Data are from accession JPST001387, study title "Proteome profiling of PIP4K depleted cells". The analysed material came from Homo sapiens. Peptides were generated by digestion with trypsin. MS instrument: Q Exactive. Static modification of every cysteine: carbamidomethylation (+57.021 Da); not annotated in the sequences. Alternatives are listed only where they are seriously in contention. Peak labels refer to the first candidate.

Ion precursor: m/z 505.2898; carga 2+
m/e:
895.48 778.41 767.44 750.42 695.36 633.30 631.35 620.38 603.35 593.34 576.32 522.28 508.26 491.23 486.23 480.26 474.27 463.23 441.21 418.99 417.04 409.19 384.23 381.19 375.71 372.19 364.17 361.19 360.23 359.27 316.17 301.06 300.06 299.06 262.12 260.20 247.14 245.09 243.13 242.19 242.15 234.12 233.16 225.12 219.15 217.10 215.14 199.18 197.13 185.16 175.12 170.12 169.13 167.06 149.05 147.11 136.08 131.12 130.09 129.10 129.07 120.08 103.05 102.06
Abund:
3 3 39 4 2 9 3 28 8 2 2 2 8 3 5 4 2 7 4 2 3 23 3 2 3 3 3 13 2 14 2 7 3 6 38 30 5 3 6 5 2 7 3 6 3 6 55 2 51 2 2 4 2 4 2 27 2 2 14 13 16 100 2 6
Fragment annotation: 120.08: imm(F), 215.14: a2, 767.44: y6, 262.12: internal-FN, 260.20: y2, 620.38: y5, 147.11: y1, 409.19: internal-FNF, 130.09: y1-NH3, 359.27: y3, 129.10: y1-H2O, 361.19: internal-NFV, 633.30: b5-H2O, 603.35: y5-NH3, 508.26: internal-FNFV, 234.12: internal-FN-CO, 243.13: b2, 102.06: a1, 225.12: b2-H2O, 486.23: b4-H2O, 247.14: internal-FV, 242.19: y2-H2O, 750.42: y6-NH3, 219.15: internal-FV-CO, 384.23: y6^2, 372.19: b3-H2O, 375.71: y6-NH3^2, 474.27: internal-NFVL, 360.23: internal-FVL
Call: EIFNFVLK
Assignment confidence: secure
Not ruled out: none
Modified residues: none
Monoisotopic mass: 1008.5644 Da
Explained intensity: 74%
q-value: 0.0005
Order taken from the database: E1-I2, N4-F5